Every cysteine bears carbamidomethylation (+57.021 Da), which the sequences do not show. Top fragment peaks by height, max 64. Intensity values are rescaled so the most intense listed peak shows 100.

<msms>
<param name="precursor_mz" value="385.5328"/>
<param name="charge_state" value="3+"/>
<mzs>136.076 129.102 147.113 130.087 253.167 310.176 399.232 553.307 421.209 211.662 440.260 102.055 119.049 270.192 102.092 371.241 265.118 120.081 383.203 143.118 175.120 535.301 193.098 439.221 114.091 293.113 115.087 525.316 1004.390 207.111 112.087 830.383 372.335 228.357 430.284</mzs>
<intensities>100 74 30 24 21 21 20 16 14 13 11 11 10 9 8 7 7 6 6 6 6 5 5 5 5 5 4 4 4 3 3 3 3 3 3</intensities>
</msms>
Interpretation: LREPGYEYK - high, 99%
Mods: none
Chemical formula: C53H79N13O16
Calculated mass: 1153.5768 Da
Mass error: -0.2 ppm
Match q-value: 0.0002
Order taken from the database: L1-R2, P4-G5
Ions assigned: 136.076: imm(Y), 129.102: y1-H2O+, 147.113: y1+, 130.087: y1-NH3+, 253.167: b2-NH3+, 310.176: y2+, 399.232: b3+, 553.307: b5+, 421.209: y3-H2O+, 102.055: imm(E), 270.192: b2+, 371.241: a3+, 265.118: int YE-CO, 383.203: int REP, 535.301: b5-H2O+, 439.221: y3+, 293.113: int YE, 525.316: a5+, 112.087: imm(R-NH3)

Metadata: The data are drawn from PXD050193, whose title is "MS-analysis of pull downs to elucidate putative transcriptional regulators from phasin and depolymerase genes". The sample analysed here came from Cupriavidus necator H16. Sample details: strain: Re2058/pCB113 (derived from H16); material: promoter pull-down eluate from crude protein extract; medium: mineral salts medium with canola oil and urea; treatment: promoter DNA pull-down. Proteins were subjected to digestion with trypsin. Mass spectrometer: Q Exactive HF. Fragment m/z values are singly charged equivalents where a charge could be assigned, and as recorded otherwise.